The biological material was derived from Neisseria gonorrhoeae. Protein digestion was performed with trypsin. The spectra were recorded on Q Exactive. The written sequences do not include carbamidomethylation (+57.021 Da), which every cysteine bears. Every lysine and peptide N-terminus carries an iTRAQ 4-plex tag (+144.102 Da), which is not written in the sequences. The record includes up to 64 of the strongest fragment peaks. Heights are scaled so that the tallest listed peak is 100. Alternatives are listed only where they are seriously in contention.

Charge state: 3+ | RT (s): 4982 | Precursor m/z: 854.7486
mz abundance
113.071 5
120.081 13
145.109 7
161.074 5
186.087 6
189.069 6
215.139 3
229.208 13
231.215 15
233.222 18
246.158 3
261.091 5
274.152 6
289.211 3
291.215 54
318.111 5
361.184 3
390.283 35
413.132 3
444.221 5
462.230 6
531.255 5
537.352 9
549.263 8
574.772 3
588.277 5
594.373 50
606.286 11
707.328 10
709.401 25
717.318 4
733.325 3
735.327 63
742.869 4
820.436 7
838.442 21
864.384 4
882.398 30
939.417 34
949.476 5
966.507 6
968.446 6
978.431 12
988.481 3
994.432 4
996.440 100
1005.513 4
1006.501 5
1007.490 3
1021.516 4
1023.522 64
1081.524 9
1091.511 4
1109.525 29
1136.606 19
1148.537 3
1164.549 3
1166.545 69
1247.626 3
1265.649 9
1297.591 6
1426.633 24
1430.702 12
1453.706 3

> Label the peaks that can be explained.
- 120.081: F immonium
- 145.109: intact tag
- 161.074: int GM-28
- 186.087: int GQ
- 189.069: int GM
- 246.158: a1
- 261.091: int ME
- 274.152: b1
- 291.215: y1
- 318.111: int GME
- 361.184: b2
- 390.283: y2
- 444.221: b3-18
- 462.230: b3
- 531.255: b4-18
- 537.352: y3
- 549.263: b4
- 588.277: b5-18
- 594.373: y4
- 606.286: b5
- 707.328: a6
- 709.401: y5
- 717.318: b6-18
- 735.327: b6
- 820.436: y6-18
- 838.442: y6
- 864.384: b7-18
- 882.398: b7
- 939.417: b8
- 949.476: y7-17
- 966.507: y7
- 968.446: a9
- 978.431: b9-18
- 996.440: b9
- 1005.513: y8-18
- 1006.501: y8-17
- 1007.490: y18^2
- 1023.522: y8
- 1081.524: a10
- 1091.511: b10-18
- 1109.525: b10
- 1136.606: y9
- 1148.537: b11-18
- 1166.545: b11
- 1265.649: y10
- 1297.591: b12
- 1426.633: b13
- 1453.706: y12

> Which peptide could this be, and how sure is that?
ESTSGEFGGLGMEIGQEDGFVK - high